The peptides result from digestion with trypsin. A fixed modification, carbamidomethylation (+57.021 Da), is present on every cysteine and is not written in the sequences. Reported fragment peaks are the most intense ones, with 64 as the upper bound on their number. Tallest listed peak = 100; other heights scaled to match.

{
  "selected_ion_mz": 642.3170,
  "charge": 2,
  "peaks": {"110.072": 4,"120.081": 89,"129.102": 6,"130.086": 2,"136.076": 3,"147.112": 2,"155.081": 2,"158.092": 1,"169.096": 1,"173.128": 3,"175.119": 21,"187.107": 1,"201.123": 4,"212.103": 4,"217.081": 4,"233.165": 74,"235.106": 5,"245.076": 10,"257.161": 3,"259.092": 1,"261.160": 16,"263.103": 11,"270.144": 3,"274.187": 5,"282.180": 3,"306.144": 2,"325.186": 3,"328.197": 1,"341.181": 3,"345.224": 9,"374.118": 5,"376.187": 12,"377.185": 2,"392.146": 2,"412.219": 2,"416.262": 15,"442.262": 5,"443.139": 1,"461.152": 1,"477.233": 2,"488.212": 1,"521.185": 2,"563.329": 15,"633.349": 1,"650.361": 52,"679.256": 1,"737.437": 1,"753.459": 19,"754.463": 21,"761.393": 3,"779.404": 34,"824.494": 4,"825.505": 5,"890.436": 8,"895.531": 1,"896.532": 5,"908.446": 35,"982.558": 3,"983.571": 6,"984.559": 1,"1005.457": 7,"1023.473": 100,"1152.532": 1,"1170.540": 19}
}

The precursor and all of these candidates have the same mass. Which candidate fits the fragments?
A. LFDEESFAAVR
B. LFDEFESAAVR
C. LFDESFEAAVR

Candidate A, LFDEESFAAVR. Matches among the b and y ions: 12 for A, 10 for B and 10 for C.

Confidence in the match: 99%
What each peak is:
y1 175.119
y2 274.187
y3 345.224
y4 416.262
y5 563.329
y6 650.361
y7 779.404
y8 908.446
y9 1023.473
y10 1170.540
b2 261.160
b3 376.187
y1-NH3 158.092
y2-NH3 257.161
y3-NH3 328.197
y7-H2O 761.393
y8-H2O 890.436
y9-H2O 1005.457
y10-H2O 1152.532
a2 233.165
internal ES 217.081
internal SF 235.106
internal DE 245.076
internal EE 259.092
internal FD 263.103
internal SFA 306.144
internal DEE 374.118
internal FDE 392.146
internal DEES 461.152
internal FDEE 521.185
Imm-F 120.081